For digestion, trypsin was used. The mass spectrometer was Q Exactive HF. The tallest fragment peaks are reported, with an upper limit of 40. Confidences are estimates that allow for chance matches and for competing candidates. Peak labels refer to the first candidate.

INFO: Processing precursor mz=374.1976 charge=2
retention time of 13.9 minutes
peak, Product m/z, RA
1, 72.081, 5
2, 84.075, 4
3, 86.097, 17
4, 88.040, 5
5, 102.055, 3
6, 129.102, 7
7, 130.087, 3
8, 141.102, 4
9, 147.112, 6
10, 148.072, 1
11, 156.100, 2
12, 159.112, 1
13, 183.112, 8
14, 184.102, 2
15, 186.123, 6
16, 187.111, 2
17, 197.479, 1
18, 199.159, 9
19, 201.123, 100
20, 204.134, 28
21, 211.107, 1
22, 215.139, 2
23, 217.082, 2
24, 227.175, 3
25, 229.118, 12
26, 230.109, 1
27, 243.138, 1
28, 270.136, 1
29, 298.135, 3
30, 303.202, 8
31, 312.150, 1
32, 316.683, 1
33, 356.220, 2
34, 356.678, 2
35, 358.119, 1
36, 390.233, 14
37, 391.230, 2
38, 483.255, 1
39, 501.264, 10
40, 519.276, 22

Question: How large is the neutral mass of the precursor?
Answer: Result 746.381 Da; calc: (m/z − 1.00728) × 2.

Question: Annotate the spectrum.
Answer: 72.081 = imm(V); 86.097 = imm(L/I); 88.040 = a1; 102.055 = imm(E); 129.102 = y1-H2O; 130.087 = y1-NH3; 147.112 = y1; 186.123 = y2-H2O; 201.123 = a2; 204.134 = y2; 211.107 = b2-H2O; 217.082 = internal-ES; 229.118 = b2; 303.202 = y3; 316.683 = y6^2; 390.233 = y4; 501.264 = y5-H2O; 519.276 = y5

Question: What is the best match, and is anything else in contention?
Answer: DLESVGK
P(correct): 0.99